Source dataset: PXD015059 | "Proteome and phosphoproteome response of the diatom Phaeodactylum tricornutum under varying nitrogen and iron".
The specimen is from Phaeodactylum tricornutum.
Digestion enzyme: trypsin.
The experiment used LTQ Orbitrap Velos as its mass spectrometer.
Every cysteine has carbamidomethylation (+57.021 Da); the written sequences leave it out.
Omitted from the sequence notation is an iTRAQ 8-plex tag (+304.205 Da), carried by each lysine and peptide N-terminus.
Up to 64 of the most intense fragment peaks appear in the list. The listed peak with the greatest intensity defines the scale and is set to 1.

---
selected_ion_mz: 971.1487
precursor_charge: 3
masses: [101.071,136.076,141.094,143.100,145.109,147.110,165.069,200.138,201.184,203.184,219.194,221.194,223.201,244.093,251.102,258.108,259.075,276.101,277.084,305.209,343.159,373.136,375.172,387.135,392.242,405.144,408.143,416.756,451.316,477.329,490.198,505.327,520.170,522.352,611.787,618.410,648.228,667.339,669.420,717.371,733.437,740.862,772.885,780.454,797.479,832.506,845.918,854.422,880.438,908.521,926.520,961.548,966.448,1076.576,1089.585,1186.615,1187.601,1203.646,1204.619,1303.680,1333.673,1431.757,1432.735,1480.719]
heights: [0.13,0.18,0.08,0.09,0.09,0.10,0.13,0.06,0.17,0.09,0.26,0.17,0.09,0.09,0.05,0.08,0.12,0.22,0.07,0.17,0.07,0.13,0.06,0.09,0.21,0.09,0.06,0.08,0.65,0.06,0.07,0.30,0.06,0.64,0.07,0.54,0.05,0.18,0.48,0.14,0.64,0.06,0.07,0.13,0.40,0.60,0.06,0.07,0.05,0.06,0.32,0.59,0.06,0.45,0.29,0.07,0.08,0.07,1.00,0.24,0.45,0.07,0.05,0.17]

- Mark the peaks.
  y1 (451.316) | y2 (522.352) | y3 (669.420) | y4 (797.479) | y5 (926.520) | y6 (1089.585) | y8 (1303.680) | b1 (392.242) | b2 (505.327) | b3 (618.410) | b4 (733.437) | b5 (832.506) | b6 (961.548) | b7 (1076.576) | b9 (1333.673) | b10 (1480.719) | y4-NH3 (780.454) | b8-H2O (1186.615) | b8-NH3 (1187.601) | a2 (477.329) | int(DQ) (244.093) | int(QE) (258.108) | int(EM(+15.99)-H2O) (259.075) | int(M(+15.99)Q) (276.101) | int(EM(+15.99)) (277.084) | int(QVD) (343.159) | int(EDQ) (373.136) | int(QEM(+15.99)-H2O) (387.135) | int(QEM(+15.99)) (405.144) | int(M(+15.99)QVD) (490.198) | int(DQEM(+15.99)) (520.170) | imm Q (101.071) | imm Y (136.076) | cleaved tag (305.209)

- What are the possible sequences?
  SLIDVEDQEM(+15.99)QVDYEQFAK (prob. 99%)

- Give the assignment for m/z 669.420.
  At m/z 669.420: y3, corresponding to the last 3 residues (FAK), charge 1+.

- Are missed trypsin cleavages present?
  No site was missed.